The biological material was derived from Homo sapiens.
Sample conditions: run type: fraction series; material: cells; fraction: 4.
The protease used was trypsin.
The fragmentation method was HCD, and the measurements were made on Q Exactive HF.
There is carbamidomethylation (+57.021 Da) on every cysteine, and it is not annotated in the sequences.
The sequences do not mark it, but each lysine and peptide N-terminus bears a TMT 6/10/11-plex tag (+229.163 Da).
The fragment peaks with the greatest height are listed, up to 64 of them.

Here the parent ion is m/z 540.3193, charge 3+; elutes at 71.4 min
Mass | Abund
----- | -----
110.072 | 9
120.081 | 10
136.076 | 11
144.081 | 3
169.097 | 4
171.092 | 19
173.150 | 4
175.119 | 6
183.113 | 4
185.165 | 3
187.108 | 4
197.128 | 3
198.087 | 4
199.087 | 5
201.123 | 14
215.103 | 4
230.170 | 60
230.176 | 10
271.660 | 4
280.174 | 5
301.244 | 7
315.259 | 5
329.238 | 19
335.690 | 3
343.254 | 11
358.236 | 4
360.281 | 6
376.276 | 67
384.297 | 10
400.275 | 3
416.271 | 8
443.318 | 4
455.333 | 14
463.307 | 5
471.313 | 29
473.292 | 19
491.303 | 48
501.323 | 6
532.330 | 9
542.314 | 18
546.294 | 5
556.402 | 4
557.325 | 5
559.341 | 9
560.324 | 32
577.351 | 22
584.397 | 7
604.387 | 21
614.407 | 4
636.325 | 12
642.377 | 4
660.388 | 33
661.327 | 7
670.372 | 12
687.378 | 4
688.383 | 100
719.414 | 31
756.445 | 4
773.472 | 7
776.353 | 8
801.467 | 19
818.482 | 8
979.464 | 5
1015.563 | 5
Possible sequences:
  VSGSQIVDIDK, probability 99%
PTMs: only the fixed ones | Calculated monoisotopic mass: 1617.9343 Da | Mass error: +1.1 ppm | Matched intensity: 63% | Backbone bonds with an ion: 10 of 10 | Protein match: Gamma-aminobutyric acid receptor-associated protein-like 2 (GABARAPL2, P60520) | Protein positions: 36-46 | Taxon: Homo sapiens | Precursor neutral mass: 1617.936 Da | Residues whose order the peaks leave open: none
Annotated peaks: 688.38 is b5, 376.28 is y1, 230.17 is tag ion, 491.30 is y2, 660.39 is a5, 560.32 is b4, 719.41 is y4, 604.39 is y3, 801.47 is b6, 473.29 is b3, 329.24 is b1, 542.31 is b4-H2O, 670.37 is b5-H2O, 532.33 is a4, 818.48 is y5, 416.27 is b2, 301.24 is a1, 773.47 is a6, 1015.56 is b8, 215.10 is internal VD, 187.11 is internal VD-CO